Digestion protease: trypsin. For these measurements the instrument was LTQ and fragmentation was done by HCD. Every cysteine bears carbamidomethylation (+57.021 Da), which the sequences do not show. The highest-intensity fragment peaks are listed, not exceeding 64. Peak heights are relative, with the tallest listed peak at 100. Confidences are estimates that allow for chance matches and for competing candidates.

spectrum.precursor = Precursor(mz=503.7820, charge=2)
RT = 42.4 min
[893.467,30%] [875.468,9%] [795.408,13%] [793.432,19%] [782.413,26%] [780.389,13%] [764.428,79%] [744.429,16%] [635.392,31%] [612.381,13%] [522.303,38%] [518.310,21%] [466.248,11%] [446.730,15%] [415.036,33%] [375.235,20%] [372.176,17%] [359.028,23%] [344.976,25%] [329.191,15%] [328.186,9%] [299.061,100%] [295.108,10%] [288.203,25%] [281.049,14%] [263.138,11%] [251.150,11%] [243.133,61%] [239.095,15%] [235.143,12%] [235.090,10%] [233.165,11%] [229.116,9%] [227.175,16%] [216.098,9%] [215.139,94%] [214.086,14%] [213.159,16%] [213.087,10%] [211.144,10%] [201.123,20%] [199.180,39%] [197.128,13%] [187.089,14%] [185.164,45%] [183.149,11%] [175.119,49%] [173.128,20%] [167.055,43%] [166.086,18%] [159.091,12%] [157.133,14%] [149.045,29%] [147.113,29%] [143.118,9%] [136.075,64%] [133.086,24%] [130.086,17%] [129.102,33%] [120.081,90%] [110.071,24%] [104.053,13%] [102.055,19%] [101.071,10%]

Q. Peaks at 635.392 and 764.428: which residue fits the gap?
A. Measured gap 129.036 versus residue mass 129.043: a match to glutamate (E).

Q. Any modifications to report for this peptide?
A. No, none.

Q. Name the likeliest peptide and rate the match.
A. LEELFSLR, probability 99%

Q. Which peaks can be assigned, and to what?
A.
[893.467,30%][y7+] [875.468,9%][y7-H2O+] [795.408,13%][?] [793.432,19%][?] [782.413,26%][?] [780.389,13%][?] [764.428,79%][y6+] [744.429,16%][?] [635.392,31%][y5+] [612.381,13%][?] [522.303,38%][y4+] [518.310,21%][?] [466.248,11%][?] [446.730,15%][?] [415.036,33%][?] [375.235,20%][y3+] [372.176,17%][b3+] [359.028,23%][?] [344.976,25%][?] [329.191,15%][?] [328.186,9%][?] [299.061,100%][?] [295.108,10%][?] [288.203,25%][y2+] [281.049,14%][?] [263.138,11%][?] [251.150,11%][?] [243.133,61%][b2+] [239.095,15%][?] [235.143,12%][?] [235.090,10%][?] [233.165,11%][?] [229.116,9%][?] [227.175,16%][?] [216.098,9%][?] [215.139,94%][a2+] [214.086,14%][?] [213.159,16%][?] [213.087,10%][?] [211.144,10%][?] [201.123,20%][?] [199.180,39%][?] [197.128,13%][?] [187.089,14%][?] [185.164,45%][?] [183.149,11%][?] [175.119,49%][y1+] [173.128,20%][?] [167.055,43%][?] [166.086,18%][?] [159.091,12%][?] [157.133,14%][?] [149.045,29%][?] [147.113,29%][?] [143.118,9%][?] [136.075,64%][?] [133.086,24%][?] [130.086,17%][?] [129.102,33%][?] [120.081,90%][Imm-F] [110.071,24%][?] [104.053,13%][?] [102.055,19%][Imm-E] [101.071,10%][?]

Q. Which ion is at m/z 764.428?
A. The signal at m/z 764.428 is annotated y6+: the last 6 residues (ELFSLR), charge 1+.

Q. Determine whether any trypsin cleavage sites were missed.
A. Zero.

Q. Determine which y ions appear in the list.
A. y1, y2, y3, y4, y5, y6 and y7.

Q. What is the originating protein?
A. Structural maintenance of chromosomes protein 3 (SMC3, Q56YN8), residues 912 to 919 (not unique: other genes encoding it, 4).